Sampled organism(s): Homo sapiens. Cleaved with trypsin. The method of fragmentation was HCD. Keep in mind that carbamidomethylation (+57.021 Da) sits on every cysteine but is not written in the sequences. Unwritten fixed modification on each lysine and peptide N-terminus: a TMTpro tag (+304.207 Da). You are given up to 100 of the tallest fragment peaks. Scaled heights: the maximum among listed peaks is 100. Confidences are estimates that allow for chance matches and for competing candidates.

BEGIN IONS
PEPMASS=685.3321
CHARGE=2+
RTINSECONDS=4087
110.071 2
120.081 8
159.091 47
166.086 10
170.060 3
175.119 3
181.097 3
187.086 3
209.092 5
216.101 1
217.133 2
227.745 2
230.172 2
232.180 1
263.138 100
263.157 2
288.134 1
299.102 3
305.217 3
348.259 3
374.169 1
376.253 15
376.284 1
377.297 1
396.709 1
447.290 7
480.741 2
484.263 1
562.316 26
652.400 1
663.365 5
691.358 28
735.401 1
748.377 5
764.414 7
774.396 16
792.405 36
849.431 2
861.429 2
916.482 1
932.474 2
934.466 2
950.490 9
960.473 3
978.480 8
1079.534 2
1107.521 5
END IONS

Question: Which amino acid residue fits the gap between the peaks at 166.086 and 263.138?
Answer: The observed gap, 97.052, agrees with the residue mass of proline (P), 97.053.

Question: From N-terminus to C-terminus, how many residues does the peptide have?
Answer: It has 9 residues.

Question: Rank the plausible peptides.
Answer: AADETWEPF
Confidence in the match: confident, 99%

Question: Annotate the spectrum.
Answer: 263.14 is y2, 159.09 is W immonium, 792.41 is b5, 691.36 is b4, 562.32 is b3, 774.40 is b5-H2O, 376.25 is b1, 166.09 is y1, 950.49 is a6, 978.48 is b6, 120.08 is F immonium, 764.41 is a5, 447.29 is b2, 1107.52 is b7, 663.37 is a4, 305.22 is intact tag, 348.26 is a1, 960.47 is b6-H2O, 1079.53 is a7, 288.13 is int(TW), 374.17 is y3-H2O